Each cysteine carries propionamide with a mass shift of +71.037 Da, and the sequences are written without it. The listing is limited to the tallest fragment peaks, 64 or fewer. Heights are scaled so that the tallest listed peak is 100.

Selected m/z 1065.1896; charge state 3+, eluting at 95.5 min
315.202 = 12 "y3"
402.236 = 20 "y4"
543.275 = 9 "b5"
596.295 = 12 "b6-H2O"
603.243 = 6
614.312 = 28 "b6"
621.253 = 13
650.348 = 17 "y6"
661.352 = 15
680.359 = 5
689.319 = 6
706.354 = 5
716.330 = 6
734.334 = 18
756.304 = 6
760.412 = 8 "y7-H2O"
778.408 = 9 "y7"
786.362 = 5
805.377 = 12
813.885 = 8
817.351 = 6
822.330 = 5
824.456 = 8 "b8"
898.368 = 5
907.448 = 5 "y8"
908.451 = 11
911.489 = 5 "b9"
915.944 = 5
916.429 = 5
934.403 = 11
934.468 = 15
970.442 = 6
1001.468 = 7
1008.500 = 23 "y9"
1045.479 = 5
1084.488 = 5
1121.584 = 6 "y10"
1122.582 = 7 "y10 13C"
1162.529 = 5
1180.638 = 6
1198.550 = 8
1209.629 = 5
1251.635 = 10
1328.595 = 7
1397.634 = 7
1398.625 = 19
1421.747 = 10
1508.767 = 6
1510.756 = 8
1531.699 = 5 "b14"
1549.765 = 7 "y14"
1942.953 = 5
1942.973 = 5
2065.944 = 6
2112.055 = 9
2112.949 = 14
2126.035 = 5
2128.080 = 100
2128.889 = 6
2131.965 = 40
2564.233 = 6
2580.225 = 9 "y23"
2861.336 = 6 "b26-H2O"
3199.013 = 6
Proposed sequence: SLVQDAPLSDCTETIEGLELTEQTFSPAK
Assignment confidence: probable
Mods: only the fixed ones; Formula: C137H221N33O52S; Precursor mass error: +2.7 ppm; Matched intensity: 29%; Bond coverage: 13 of 28; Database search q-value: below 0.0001; Source protein: Isoform 4 of Alpha-adducin (ADD1, P35611-4); Position in protein: 532-560; Species: Homo sapiens; Neutral mass: 3192.547 Da; Stretches of unproven order: S1-D5, P7-L8, D10-T14, E16-E19, T24-F25, P27-K29

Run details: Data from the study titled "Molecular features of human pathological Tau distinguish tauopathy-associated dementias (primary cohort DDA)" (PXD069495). The biological source of the sample is Homo sapiens. Sample details: material: cerebral cortex; clinical group: chronic traumatic encephalopathy; extract: sarkosyl-insoluble fraction. The protease here was trypsin. Spectrometer: timsTOF Pro.